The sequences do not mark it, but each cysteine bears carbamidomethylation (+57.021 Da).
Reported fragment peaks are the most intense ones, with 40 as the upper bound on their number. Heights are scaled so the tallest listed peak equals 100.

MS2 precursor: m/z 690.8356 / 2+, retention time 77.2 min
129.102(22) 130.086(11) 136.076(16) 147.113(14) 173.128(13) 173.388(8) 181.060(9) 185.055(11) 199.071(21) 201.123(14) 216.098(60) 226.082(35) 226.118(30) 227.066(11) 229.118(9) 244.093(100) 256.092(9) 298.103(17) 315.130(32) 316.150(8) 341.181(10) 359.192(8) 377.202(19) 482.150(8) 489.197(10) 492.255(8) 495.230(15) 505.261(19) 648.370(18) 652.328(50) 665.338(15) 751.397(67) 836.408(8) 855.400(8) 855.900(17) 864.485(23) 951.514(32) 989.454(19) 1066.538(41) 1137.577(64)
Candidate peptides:
- NEADSIVFQTEK - secure
Mods: none
Theoretical neutral mass: 1379.6569 Da
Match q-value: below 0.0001
Neutral mass: 1379.657 Da
Matched peaks: 244.09 b2+ | 751.40 y6+ | 1137.58 y10+ | 216.10 a2+ | 652.33 y5+ | 1066.54 y9+ | 226.08 b2-H2O+ | 951.51 y8+ | 315.13 b3+ | 864.49 y7+ | 129.10 y1-H2O+ | 377.20 y3+ | 505.26 y4+ | 298.10 b3-NH3+ | 147.11 y1+ | 201.12 internal-SI | 173.13 internal-SI-CO | 130.09 y1-NH3+ | 227.07 b2-NH3+ | 316.15 internal-DSI | 359.19 y3-H2O+

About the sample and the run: Sample details: organism: human gut microbiota; material: fecal microbes (stool). Cleaved with trypsin. Measured on Orbitrap Fusion (HCD).